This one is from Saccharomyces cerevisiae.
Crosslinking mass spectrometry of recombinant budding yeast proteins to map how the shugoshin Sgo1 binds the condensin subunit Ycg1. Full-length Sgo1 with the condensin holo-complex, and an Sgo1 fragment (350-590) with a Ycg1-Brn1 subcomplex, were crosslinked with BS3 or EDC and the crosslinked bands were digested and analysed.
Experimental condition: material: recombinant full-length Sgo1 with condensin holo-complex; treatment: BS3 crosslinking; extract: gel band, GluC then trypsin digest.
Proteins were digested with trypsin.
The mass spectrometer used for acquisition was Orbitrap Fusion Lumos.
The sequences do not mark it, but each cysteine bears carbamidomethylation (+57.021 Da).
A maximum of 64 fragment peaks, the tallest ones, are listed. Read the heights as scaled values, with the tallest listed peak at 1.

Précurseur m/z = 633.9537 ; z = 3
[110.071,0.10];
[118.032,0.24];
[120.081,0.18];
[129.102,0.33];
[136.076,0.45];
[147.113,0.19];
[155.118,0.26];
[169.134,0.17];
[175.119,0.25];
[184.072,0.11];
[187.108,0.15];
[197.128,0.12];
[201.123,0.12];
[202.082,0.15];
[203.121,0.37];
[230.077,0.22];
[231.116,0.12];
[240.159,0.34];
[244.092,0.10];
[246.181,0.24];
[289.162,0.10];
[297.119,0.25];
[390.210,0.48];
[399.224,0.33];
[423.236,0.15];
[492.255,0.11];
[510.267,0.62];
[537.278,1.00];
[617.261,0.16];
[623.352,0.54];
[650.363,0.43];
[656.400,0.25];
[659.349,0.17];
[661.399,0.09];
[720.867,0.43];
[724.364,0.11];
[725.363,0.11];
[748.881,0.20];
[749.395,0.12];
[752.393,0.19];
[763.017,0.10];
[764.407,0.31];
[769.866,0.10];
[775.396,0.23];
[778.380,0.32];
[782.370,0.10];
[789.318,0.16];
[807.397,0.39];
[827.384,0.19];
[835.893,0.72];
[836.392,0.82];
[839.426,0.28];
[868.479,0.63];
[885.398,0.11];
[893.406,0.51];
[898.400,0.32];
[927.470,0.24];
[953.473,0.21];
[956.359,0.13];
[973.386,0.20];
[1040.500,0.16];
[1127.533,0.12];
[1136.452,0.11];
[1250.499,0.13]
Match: NDDDERVEYNLFTNR (99%)
Modifications: none; Chemical formula: C79H118N24O31; Calculated mass: 1898.8395 Da; Precursor error: -0.1 ppm; Explained intensity: 45%; Bonds covered: 11 of 14; Protein match: Condensin complex subunit 2 (BRN1, P38170); Residues: 10-24; Organism: Saccharomyces cerevisiae; Precursor neutral mass: 1898.839 Da
Fragment assignments: 537.278 = y4; 836.392 = y13²⁺ iso1; 835.893 = y13²⁺; 893.406 = y14²⁺; 390.210 = y3; 136.076 = Imm-Y; 650.363 = y5; 720.867 = y11²⁺; 778.380 = y12²⁺; 764.407 = y6; 175.119 = y1; 927.470 = y7; 230.077 = b2; 973.386 = b8; 827.384 = y13-NH3²⁺; 120.081 = Imm-F; 202.082 = a2; 956.359 = b8-NH3; 1250.499 = b10; 1136.452 = b9; 769.866 = y12-NH3²⁺; 289.162 = y2